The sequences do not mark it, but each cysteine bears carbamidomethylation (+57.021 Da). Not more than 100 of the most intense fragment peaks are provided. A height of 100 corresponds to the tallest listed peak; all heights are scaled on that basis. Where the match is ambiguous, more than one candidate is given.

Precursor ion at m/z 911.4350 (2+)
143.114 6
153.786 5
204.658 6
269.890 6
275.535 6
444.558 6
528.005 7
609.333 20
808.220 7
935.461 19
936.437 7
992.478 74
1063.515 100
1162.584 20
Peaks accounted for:
609.333 → y5
935.461 → y8
992.478 → y9
1063.515 → y10
1162.584 → y11
Candidate sequences:
#1 LDSTNEVAGPNDGYTLR, probability 90%
Mods: none; Formula: C76H120N22O30; Monoisotopic mass: 1820.8541 Da; Matched intensity: 81%; Source protein: Putative metalloprotease (SAMN05444388_103210, A0A1M5KTU8); Location: 59-75; Organism: Flavobacterium johnsoniae; Residues the ladder does not order: L1-E6, P10-D12, G13-R17

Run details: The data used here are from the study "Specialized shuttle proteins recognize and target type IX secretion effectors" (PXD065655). The sample was taken from Flavobacterium johnsoniae. Conditions of this sample: strain: CJ1827 (streptomycin-resistant derivative of ATCC 17061); material: cell lysate; medium: Casitone Yeast Extract (CYE); extract: anti-GFP co-immunoprecipitation after DSSO cross-linking. Digestion protease: trypsin. These spectra were measured on Q Exactive Plus. These are deconvoluted peaks, so an ion of higher charge, the precursor included, can appear at its 1+ m/z.